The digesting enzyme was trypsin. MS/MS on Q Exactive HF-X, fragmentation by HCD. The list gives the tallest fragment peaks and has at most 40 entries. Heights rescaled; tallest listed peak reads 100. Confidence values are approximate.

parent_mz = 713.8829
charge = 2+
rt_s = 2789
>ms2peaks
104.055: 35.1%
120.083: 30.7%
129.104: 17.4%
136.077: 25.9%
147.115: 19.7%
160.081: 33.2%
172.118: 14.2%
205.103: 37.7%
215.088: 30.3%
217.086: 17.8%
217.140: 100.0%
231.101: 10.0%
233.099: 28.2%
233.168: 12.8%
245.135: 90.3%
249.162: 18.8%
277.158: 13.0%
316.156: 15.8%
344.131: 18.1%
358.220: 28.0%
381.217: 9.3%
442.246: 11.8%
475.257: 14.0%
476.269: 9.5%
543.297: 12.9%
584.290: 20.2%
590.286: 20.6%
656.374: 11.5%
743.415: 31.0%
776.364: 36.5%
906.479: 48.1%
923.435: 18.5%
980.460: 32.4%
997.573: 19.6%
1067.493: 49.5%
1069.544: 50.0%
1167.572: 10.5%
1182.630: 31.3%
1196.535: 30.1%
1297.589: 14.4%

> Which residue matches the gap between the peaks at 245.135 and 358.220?
Difference 113.085, in line with leucine or isoleucine (L/I) (residue mass 113.084).

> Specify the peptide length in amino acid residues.
Length: 12 residues.

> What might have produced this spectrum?
MIIYYSLTGHTK - 0.99

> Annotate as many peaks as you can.
104.055	imm M
129.104	y(1)-H2O
136.077	imm Y
147.115	y(1)
217.140	a(2)
245.135	b(2)
249.162	internal IY-CO
277.158	internal IY
358.220	b(3)
442.246	y(4)
543.297	y(5)
656.374	y(6)
743.415	y(7)
906.479	y(8)
1069.544	y(9)
1182.630	y(10)
Likely co-fragmented peptide: MTESGFWDDNVK, charge 2, m/z 714.82; its peaks: b(2) 233.099, y(4) 475.257, y(5) 590.286, y(6) 776.364, y(7) 923.435, y(8) 980.460, y(9) 1067.493, y(10) 1196.535, y(11) 1297.589